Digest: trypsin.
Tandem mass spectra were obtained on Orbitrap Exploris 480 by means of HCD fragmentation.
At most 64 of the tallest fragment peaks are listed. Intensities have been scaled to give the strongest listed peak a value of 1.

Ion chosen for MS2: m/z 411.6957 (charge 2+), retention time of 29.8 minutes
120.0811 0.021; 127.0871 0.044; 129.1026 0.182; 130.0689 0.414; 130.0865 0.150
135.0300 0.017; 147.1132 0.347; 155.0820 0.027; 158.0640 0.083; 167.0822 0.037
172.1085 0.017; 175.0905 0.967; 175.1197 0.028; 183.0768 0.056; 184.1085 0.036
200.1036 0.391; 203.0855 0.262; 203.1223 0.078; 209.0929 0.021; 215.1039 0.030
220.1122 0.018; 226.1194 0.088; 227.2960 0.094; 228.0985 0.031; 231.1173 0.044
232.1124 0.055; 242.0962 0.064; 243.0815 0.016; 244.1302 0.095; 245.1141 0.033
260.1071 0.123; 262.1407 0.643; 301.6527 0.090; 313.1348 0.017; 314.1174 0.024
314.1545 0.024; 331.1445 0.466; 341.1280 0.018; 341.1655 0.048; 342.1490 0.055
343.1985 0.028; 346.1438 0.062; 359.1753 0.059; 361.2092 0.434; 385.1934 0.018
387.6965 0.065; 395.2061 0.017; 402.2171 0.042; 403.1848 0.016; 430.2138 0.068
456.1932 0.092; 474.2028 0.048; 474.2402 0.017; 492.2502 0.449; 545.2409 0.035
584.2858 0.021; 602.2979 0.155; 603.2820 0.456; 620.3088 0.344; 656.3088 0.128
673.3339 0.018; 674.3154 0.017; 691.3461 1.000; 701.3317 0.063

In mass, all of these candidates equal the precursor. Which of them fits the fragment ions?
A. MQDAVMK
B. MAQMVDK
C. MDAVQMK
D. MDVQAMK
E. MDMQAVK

B fits best.

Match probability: 99%
Peak labels:
y6 691.35
a2 175.09
y2 262.14
b3 331.14
y5-NH3 603.28
y4 492.25
y3 361.21
AQ internal 200.10
y1 147.11
y5 620.31
b2 203.09
y1-H2O 129.10
y5-H2O 602.30
y1-NH3 130.09
QM internal 260.11
y2-H2O 244.13
y5-H2O++ 301.65
MV-CO internal 203.12
AQMV internal 430.21
MVD internal 346.14
QMV internal 359.18
QM-CO internal 232.11
QMVD internal 474.20
MV internal 231.12
y2-NH3 245.11
VD internal 215.10
y3-H2O 343.20
b3-NH3 314.12
y6-H2O 673.33
b3-H2O 313.13
y4-H2O 474.24
AQ-CO internal 172.11
y6-NH3 674.32
p-NH3++ 403.18